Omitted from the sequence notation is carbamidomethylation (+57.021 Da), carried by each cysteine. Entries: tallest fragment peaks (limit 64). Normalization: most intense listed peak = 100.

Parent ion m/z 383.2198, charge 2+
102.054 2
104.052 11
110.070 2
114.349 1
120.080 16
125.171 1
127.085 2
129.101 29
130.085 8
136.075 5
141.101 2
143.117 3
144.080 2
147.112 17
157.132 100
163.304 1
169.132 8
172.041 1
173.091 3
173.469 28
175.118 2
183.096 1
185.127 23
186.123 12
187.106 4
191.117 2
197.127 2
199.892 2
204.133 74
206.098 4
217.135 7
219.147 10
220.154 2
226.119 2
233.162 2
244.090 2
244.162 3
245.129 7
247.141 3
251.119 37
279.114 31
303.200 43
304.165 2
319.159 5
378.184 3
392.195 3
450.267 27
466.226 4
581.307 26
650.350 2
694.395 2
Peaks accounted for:
imm(M) 104.05
imm(F) 120.08
y_1-H2O+ 129.10
y_1-NH3+ 130.09
y_1+ 147.11
a_2+ 157.13
b_2+ 185.13
y_2-H2O+ 186.12
y_2-NH3+ 187.11
y_2+ 204.13
internal LM-CO 217.14
internal FV-CO 219.15
internal FV-CO isotope 220.15
internal LM 245.13
internal FV 247.14
internal MF-CO 251.12
internal MF 279.11
y_3+ 303.20
internal FVG 304.17
internal MFV 378.18
internal LMF 392.20
y_4+ 450.27
y_5+ 581.31
y_6+ 694.40
Candidate: ALMFVGK, 0.99
Mods: none
Formula: C36H60N8O8S
Calculated mass: 764.4255 Da
Bonds covered: 6 of 6
Measured neutral mass: 764.425 Da
Order not fixed by the main ion series: none

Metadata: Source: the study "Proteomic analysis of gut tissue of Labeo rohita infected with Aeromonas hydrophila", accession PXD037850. Sample source (organism): Labeo rohita. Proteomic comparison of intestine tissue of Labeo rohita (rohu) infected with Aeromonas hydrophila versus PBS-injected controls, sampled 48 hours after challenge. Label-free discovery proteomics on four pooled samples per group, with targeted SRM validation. Sample conditions: material: intestine tissue; treatment: vehicle (PBS injection); time: 48 hours post infection. The proteins had been digested by trypsin. The spectra come from Orbitrap Fusion, and fragmentation was by HCD.